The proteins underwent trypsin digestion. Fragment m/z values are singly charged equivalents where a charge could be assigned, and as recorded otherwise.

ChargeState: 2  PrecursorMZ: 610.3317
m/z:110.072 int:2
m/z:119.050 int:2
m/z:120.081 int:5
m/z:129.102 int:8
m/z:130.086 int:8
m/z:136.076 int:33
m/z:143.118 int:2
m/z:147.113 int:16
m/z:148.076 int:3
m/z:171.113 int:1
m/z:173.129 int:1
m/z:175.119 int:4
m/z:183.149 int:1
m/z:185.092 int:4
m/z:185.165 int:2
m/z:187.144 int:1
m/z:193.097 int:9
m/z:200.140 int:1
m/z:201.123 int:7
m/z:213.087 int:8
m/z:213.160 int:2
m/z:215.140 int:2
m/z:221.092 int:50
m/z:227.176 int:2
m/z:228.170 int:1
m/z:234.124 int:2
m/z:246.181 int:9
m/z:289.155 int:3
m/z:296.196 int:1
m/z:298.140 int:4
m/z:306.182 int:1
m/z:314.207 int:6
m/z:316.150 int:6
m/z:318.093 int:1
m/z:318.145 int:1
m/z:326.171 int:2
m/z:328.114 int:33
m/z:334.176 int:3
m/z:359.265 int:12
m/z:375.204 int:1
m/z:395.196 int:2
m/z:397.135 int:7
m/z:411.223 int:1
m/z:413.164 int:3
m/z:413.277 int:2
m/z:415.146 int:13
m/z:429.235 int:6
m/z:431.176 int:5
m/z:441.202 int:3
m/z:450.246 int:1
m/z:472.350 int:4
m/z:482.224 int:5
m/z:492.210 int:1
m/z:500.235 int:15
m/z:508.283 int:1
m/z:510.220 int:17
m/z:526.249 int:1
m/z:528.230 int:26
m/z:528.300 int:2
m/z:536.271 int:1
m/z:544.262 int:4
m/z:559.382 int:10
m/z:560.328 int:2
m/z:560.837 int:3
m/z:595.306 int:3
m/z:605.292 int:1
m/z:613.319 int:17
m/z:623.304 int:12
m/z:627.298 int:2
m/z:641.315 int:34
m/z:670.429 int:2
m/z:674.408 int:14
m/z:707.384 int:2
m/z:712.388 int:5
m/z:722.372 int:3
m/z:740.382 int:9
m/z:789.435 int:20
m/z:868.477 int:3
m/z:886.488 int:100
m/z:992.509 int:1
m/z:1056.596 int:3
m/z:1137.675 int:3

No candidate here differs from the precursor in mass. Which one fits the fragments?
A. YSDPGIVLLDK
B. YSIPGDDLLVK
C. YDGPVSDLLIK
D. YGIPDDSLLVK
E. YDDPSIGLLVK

Answer: D

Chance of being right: 0.99
Labelled peaks:
mz,ion
129.10,y1-H2O
130.09,y1-NH3
136.08,imm. Y
143.12,int(GI-CO)
147.11,y1
171.11,int(GI)
173.13,int(SL-CO)
185.09,int(PD-CO)
185.17,int(LV-CO)
193.10,a2
201.12,int(SL)
213.09,int(PD)
213.16,int(LV)
221.09,b2
227.18,int(LL)
228.17,y2-H2O
246.18,y2
296.20,int(SLL-H2O)
298.14,int(DSL-H2O)
306.18,a3
314.21,int(SLL)
316.15,int(DSL)
318.09,int(DDS)
326.17,int(IPD)
328.11,int(PDD)
334.18,b3
359.27,y3
413.28,int(SLLV)
415.15,int(PDDS)
429.24,int(DSLL)
431.18,int(DDSL)
472.35,y4
528.23,int(PDDSL)
559.38,y5
641.32,int(PDDSLL)
674.41,y6
789.44,y7
868.48,y8-H2O
886.49,y8
1056.60,y10